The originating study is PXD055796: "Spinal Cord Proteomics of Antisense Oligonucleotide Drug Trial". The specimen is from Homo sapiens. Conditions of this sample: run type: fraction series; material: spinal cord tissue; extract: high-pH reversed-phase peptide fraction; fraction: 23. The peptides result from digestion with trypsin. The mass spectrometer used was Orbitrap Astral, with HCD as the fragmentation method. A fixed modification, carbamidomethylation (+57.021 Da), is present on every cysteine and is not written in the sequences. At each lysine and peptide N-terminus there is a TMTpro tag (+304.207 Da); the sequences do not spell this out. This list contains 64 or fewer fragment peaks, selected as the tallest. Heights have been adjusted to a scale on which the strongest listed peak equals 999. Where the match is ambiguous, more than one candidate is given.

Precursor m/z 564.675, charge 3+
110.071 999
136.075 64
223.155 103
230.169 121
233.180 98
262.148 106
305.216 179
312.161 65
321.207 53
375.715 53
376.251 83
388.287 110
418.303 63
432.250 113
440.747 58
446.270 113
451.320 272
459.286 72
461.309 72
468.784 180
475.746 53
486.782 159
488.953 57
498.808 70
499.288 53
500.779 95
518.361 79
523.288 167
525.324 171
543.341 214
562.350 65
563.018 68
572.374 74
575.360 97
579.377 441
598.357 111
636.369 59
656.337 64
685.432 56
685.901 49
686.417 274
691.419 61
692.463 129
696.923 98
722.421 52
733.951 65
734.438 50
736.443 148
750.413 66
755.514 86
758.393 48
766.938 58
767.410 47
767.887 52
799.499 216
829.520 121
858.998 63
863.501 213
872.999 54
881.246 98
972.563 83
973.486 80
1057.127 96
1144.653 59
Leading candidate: AM[+15.9949]INLHIQK [very strong, 99%]
Calculated monoisotopic mass: 1691.0049 Da
Intensity explained: 51%
Cleavages seen: 8 of 8
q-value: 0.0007
Neutral mass: 1691.003 Da
Assignments: imm H = 110.071; y2 = 579.377; b4-CH4SO = 686.417; y1 = 451.320; b5-CH4SO = 799.499; prec-CH4SO^3 = 543.341; b5 = 863.501; whole tag = 305.216; b2 = 523.288; y3 = 692.463; y4 = 829.520; b6^2 = 500.779; b1 = 376.251; b3-CH4SO = 572.374; b2-CH4SO = 459.286; b4 = 750.413; y2-NH3 = 562.350; b3 = 636.369; a4 = 722.421